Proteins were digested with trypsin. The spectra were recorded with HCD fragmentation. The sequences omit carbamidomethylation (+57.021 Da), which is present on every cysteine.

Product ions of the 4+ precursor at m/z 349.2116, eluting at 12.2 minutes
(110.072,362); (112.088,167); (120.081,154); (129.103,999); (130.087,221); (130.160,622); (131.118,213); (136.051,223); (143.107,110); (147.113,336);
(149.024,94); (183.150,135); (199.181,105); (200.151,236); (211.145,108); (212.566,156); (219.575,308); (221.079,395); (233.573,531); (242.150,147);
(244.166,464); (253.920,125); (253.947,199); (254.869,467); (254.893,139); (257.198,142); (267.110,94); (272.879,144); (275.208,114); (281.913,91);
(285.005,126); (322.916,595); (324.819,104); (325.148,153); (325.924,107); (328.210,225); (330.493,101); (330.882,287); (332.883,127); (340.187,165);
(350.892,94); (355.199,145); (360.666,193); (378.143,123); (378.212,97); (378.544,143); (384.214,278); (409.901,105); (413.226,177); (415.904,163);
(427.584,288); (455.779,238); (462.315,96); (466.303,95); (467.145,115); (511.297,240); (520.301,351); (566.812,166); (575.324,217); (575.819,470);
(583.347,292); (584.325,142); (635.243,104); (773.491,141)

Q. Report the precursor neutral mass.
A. Neutral mass = 4 × (m/z − 1.00728) = 1392.817 Da.

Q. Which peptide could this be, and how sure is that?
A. ILQEHEQIKKK, probability 99%

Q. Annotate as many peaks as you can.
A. imm(H) at 110.072 | y1-H2O at 129.103 | y1-NH3 at 130.087 | y1 at 147.113 | a2 at 199.181 | y2-H2O at 257.198 | y2 at 275.208 | y10³⁺ at 427.584 | y7²⁺ at 455.779 | y8-H2O²⁺ at 511.297 | y8²⁺ at 520.301 | y9-H2O²⁺ at 575.324 | y9-NH3²⁺ at 575.819 | y9²⁺ at 584.325 | y6 at 773.491

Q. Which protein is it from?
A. Eukaryotic translation initiation factor 3 subunit A (EIF3A, Q14152), residues 624 to 634.